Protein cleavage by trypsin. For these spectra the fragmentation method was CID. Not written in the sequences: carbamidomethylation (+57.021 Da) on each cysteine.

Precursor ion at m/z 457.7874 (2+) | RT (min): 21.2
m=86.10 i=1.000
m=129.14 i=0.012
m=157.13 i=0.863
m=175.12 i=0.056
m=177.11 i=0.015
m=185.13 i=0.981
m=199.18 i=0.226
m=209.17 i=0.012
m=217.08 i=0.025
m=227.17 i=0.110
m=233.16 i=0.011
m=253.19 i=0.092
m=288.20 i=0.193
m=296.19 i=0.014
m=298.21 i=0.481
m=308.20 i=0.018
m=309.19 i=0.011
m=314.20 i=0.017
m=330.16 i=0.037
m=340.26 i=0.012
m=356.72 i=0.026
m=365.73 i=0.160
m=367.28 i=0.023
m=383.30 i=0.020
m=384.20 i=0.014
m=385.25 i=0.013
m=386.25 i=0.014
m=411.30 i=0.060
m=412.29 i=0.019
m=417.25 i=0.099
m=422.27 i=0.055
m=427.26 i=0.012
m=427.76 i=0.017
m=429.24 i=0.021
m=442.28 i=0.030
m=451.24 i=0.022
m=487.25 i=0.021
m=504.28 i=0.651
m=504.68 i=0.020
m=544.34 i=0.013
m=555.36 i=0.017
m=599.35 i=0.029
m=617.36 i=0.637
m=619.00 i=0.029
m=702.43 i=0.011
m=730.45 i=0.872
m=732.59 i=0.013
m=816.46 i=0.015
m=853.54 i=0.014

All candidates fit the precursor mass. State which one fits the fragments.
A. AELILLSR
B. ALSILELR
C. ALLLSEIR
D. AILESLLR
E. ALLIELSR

Chosen: C (ALLLSEIR).

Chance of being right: 0.98
Fragment assignments: 175.12 -> y1, 288.20 -> y2, 417.25 -> y3, 504.28 -> y4, 617.36 -> y5, 309.19 -> y5++, 730.45 -> y6, 365.73 -> y6++, 422.27 -> y7++, 185.13 -> b2, 298.21 -> b3, 411.30 -> b4, 487.25 -> y4-NH3, 599.35 -> y5-H2O, 356.72 -> y6-H2O++, 157.13 -> a2, 383.30 -> a4, 199.18 -> int LL-CO, 217.08 -> int SE, 227.17 -> int LL, 330.16 -> int LSE, 86.10 -> immonium L/I